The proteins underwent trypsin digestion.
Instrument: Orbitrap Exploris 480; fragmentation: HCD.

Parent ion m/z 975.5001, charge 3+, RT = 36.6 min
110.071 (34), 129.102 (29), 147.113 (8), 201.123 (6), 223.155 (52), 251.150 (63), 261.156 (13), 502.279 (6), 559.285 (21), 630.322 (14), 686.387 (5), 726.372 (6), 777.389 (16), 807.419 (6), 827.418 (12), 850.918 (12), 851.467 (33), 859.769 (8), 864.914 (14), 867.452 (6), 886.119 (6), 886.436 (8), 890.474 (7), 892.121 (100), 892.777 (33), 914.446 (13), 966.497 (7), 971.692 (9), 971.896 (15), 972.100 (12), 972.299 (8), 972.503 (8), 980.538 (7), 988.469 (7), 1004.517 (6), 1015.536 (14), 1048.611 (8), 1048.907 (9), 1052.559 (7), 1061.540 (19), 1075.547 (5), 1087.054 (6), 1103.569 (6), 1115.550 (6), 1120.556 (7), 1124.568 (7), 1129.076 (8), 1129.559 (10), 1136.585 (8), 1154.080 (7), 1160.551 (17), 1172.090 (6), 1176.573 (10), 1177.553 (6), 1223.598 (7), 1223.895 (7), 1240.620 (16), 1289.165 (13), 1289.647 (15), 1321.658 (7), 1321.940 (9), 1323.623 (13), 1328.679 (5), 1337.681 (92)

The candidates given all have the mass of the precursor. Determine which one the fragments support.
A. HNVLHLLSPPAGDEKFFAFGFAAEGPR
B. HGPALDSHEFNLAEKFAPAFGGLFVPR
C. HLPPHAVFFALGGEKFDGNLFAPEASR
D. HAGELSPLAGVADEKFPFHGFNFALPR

C - HLPPHAVFFALGGEKFDGNLFAPEASR.

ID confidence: 98%
Assigned peaks:
892.121  y25+++
1337.681  y25++
251.150  b2
223.155  a2
110.071  H immonium
559.285  y5
1061.540  y10
777.389  y7
1240.620  y23++
630.322  y6
1323.623  y12
1289.165  y24++
1176.573  y11
1136.585  y21++
859.769  y24+++
890.474  y8
1087.054  y20++
726.372  y13++
1004.517  y9
502.279  int PPHAV
1172.090  y22++
1328.679  y25-H2O++